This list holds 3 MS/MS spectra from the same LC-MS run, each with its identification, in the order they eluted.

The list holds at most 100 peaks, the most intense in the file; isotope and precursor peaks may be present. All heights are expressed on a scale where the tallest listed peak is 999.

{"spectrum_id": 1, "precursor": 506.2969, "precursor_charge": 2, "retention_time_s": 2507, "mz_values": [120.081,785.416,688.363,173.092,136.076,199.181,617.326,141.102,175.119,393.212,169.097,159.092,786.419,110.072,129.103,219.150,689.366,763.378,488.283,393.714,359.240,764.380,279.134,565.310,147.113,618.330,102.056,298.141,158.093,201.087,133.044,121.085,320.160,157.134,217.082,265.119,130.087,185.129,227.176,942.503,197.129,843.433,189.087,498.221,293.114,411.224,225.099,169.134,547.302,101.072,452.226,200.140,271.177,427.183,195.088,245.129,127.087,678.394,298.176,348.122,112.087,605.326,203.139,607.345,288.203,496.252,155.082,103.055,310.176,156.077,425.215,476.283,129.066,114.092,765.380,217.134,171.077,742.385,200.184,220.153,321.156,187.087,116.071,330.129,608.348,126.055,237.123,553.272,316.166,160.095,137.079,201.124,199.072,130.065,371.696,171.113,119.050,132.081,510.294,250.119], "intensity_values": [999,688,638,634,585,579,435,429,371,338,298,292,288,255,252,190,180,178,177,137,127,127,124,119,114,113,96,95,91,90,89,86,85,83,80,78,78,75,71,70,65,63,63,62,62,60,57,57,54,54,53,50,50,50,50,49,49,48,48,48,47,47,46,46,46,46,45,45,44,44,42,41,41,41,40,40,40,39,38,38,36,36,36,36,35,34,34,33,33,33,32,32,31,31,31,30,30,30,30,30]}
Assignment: LIPAEEALR
ID confidence: confident
Competing matches: none
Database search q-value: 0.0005
From protein: Plectin (PLEC, A0A9L0RSR0)
Position in protein: 4020-4028
Fragment ions:
m/z 102.056: imm(E)
m/z 112.087: imm(R-NH3)
m/z 158.093: y1-NH3
m/z 175.119: y1
m/z 199.181: a2
m/z 200.184: a2 13C
m/z 227.176: b2
m/z 271.177: y2-NH3
m/z 288.203: y2
m/z 298.141: internal PAE
m/z 330.129: internal AEE
m/z 359.240: y3
m/z 393.212: y7++
m/z 393.714: y7++ 13C
m/z 411.224: internal IPAE
m/z 427.183: internal PAEE
m/z 488.283: y4
m/z 498.221: internal PAEEA
m/z 617.326: y5
m/z 618.330: y5 13C
m/z 688.363: y6
m/z 689.366: y6 13C
m/z 785.416: y7
m/z 786.419: y7 13C

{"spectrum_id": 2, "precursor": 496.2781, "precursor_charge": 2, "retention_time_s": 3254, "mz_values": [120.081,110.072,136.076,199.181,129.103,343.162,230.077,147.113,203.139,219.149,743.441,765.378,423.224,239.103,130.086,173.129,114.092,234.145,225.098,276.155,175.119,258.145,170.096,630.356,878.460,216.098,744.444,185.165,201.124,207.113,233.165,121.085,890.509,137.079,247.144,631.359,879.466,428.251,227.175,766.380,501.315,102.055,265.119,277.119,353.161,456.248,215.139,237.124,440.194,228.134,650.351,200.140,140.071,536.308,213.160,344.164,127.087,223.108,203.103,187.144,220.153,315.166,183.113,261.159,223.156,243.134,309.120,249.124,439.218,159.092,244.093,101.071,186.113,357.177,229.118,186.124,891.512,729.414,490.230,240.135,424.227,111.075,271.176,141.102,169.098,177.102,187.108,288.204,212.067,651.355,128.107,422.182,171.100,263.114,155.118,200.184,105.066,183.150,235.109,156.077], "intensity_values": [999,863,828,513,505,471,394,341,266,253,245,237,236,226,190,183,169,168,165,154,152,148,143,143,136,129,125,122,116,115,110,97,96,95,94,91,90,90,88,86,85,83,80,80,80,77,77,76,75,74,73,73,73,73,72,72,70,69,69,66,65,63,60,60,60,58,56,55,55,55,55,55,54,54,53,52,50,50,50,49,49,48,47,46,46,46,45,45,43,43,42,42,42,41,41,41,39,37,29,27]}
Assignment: ILDNLFEK
ID confidence: confident
Competing matches: none
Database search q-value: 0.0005
From protein: Amyloid beta A4 precursor protein-binding family B member 1-interacting protein (APBB1IP, F6WE40)
Position in protein: 349-356
Fragment ions:
m/z 102.055: imm(E)
m/z 120.081: imm(F)
m/z 121.085: imm(F) 13C
m/z 129.103: y1-H2O
m/z 130.086: y1-NH3
m/z 147.113: y1
m/z 199.181: a2
m/z 200.184: a2 13C
m/z 227.175: b2
m/z 258.145: y2-H2O
m/z 276.155: y2
m/z 343.162: internal LDN
m/z 344.164: internal LDN 13C
m/z 423.224: y3
m/z 424.227: y3 13C
m/z 428.251: a4
m/z 439.218: b4-NH3
m/z 456.248: b4
m/z 490.230: internal DNLF
m/z 536.308: y4
m/z 650.351: y5
m/z 651.355: y5 13C
m/z 765.378: y6
m/z 766.380: y6 13C
m/z 878.460: y7
m/z 879.466: y7 13C

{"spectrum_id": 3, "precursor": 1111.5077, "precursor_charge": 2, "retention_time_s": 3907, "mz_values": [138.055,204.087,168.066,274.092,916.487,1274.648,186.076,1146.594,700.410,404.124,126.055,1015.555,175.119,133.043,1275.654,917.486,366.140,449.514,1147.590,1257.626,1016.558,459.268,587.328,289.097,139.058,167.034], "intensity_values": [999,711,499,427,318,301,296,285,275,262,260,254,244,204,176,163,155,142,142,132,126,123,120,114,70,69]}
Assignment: GDVC(cam)QDC(cam)IQMVTDIQNAVR
ID confidence: probable
Competing matches: none
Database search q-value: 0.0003
From protein: Prosaposin (PSAP, F6YQM5)
Position in protein: 195-213
Fragment ions:
m/z 133.043: imm(C(cam))
m/z 175.119: y1
m/z 404.124: internal C(cam)QD
m/z 459.268: y4
m/z 587.328: y5
m/z 700.410: y6
m/z 916.487: y8
m/z 917.486: y8 13C
m/z 1015.555: y9
m/z 1016.558: y9 13C
m/z 1146.594: y10
m/z 1147.590: y10 13C
m/z 1257.626: y11-NH3
m/z 1274.648: y11
m/z 1275.654: y11 13C

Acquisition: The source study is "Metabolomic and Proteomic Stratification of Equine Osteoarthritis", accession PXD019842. The sample analysed here came from Equus caballus. Sample details: material: synovial fluid; extract: ProteoMiner depleted. Protease: trypsin. Acquisition was done on Q Exactive.